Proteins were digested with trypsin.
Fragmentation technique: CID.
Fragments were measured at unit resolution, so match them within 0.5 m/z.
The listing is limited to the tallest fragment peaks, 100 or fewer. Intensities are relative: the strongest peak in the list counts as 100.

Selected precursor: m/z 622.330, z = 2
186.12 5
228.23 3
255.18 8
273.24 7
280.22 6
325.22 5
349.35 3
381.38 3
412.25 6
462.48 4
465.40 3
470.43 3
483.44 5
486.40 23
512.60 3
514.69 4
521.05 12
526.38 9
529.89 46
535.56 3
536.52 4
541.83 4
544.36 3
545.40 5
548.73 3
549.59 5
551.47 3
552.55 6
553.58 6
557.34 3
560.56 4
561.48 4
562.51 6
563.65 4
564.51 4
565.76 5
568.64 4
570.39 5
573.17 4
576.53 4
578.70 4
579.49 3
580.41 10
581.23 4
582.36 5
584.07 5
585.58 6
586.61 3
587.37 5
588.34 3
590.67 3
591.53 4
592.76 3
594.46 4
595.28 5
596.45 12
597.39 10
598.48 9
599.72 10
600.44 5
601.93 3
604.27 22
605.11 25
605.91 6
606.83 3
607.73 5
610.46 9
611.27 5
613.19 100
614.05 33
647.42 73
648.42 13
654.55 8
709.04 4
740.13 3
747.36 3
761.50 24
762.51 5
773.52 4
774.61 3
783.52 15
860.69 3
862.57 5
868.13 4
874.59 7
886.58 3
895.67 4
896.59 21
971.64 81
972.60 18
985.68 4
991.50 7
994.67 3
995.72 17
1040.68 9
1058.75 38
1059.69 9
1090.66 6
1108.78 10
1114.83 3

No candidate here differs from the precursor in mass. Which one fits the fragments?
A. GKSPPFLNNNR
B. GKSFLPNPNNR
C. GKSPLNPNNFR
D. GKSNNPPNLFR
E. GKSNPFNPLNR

C (GKSPLNPNNFR). Count of matched b and y ions: 9 for A, 9 for B, 13 for C, 9 for D and 8 for E.

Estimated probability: 0.99
Assignments: b3-H2O at 255.18 | b3 at 273.24 | b5-H2O at 465.40 | b5 at 483.44 | y8^2+ at 486.40 | y9-H2O^2+ at 521.05 | y9^2+ at 529.89 | b6-NH3 at 580.41 | b6-NH3 isotope at 581.23 | precursor-H2O^2+ at 613.19 | y5 at 647.42 | y5 isotope at 648.42 | y6 at 761.50 | y6 isotope at 762.51 | y7 at 874.59 | y8 at 971.64 | y8 isotope at 972.60 | y9-H2O at 1040.68 | y9 at 1058.75 | y9 isotope at 1059.69